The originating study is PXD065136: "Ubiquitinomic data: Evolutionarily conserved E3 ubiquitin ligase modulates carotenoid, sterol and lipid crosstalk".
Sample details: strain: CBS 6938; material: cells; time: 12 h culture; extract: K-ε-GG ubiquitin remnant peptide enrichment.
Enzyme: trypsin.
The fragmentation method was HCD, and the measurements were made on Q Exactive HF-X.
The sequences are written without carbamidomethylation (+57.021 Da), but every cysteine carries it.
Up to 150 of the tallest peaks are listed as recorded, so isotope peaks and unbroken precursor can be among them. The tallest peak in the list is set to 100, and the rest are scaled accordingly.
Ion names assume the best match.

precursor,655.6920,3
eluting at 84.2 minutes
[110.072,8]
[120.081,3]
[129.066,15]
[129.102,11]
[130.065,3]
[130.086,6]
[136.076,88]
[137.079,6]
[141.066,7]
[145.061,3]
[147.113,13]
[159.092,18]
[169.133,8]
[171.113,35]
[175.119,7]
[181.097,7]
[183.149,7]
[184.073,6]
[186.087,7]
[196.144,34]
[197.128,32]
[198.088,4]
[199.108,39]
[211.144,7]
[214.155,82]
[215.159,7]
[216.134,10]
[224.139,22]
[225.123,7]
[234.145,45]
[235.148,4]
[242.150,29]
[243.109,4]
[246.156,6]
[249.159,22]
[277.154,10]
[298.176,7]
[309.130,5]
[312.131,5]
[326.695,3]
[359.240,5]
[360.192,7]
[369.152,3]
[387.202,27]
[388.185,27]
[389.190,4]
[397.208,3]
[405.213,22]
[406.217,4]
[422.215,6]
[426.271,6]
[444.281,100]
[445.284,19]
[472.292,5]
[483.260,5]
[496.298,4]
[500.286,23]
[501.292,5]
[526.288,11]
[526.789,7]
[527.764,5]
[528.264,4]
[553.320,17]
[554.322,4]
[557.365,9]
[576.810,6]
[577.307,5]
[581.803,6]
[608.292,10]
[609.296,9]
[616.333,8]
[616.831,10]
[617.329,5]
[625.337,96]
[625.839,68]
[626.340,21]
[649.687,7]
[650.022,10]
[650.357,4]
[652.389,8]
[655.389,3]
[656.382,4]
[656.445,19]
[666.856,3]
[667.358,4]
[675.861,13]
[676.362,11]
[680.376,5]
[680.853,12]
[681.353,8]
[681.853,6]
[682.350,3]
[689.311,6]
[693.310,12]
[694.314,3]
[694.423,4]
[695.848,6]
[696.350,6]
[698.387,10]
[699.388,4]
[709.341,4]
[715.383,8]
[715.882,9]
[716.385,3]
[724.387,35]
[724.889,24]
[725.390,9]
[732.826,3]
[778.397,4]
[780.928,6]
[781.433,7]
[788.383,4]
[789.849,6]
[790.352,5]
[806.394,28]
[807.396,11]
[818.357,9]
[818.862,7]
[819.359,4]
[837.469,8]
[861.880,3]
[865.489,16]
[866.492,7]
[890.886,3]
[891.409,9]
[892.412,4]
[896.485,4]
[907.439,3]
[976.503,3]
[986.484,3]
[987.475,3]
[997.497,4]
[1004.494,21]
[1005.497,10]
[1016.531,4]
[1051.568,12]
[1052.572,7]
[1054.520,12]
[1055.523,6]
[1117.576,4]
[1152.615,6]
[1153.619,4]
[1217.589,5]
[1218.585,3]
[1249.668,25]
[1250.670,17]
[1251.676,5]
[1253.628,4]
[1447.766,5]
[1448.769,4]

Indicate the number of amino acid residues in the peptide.
17 residues long.

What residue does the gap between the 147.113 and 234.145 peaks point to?
Gap of 87.032 observed, consistent with residue mass 87.032 for serine (S).

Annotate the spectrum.
147.113	y1 +K
234.145	y2 +S
444.281	y4 +PI
557.365	y5 +I
694.423	y6 +H
865.489	y8 +GN
1051.568	y9 +W
526.288	y9 2+
1152.615	y10 +T
576.810	y10 2+
1249.668	y11 +P
625.337	y11 2+
675.861	y12 2+ +T
1447.766	y13 +P
724.387	y13 2+
780.928	y14 2+ +L
242.150	b2 +QI
405.213	b3 +Y
129.102	y1-H2O
130.086	y1-NH3
216.134	y2-H2O
426.271	y4-H2O
616.333	y11-H2O 2+
666.856	y12-H2O 2+
715.383	y13-H2O 2+
224.139	b2-H2O
225.123	b2-NH3
387.202	b3-H2O
388.185	b3-NH3
500.286	b4-H2O
698.387	b6-H2O
896.485	b8-H2O
1253.628	b11-H2O
695.848	b12-H2O 2+
214.155	a2
649.687	p-H2O 3+
171.113	int PT-CO
181.097	int PT-H2O
183.149	int LP-CO
199.108	int PT
211.144	int LP
249.159	int IY-CO
277.154	int IY
298.176	int PIS
309.130	int GNH
397.208	int PTPT
422.215	int GNHI
693.310	int PTWGNH
110.072	imm(H)
136.076	imm(Y)
159.092	imm(W)
137.079	imm(Y) 13C
215.159	a2 13C
235.148	y2 13C
389.190	b3-NH3 13C
406.217	b3 13C
445.284	y4 13C
501.292	b4-H2O 13C
526.789	y9 2+ 13C
577.307	y10 2+ 13C
616.831	y11-H2O 2+ 13C
617.329	y11-H2O 2+ 13C2
625.839	y11 2+ 13C
626.340	y11 2+ 13C2
650.022	p-H2O 3+ 13C
650.357	p-H2O 3+ 13C2
667.358	y12-H2O 2+ 13C
676.362	y12 2+ 13C
694.314	int PTWGNH 13C
696.350	b12-H2O 2+ 13C
699.388	b6-H2O 13C
715.882	y13-H2O 2+ 13C
716.385	y13-H2O 2+ 13C2
724.889	y13 2+ 13C
725.390	y13 2+ 13C2
781.433	y14 2+ 13C
866.492	y8 13C
1052.572	y9 13C
1153.619	y10 13C
1250.670	y11 13C
1251.676	y11 13C2
1448.769	y13 13C

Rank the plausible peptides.
QIYLPTPTWGNHIPISK
Match confidence: 99%
Probable second peptide in the scan: GGAGSGGGSCYGCGQVGHLAR (3+, m/z 655.62): y1 175.119, b3 186.087, b4 243.109, y2 246.156, y3 359.240, y4 496.298, y5 553.320, y6 652.389, y8 837.469, y9 997.497, y10 1054.520, y11 1217.589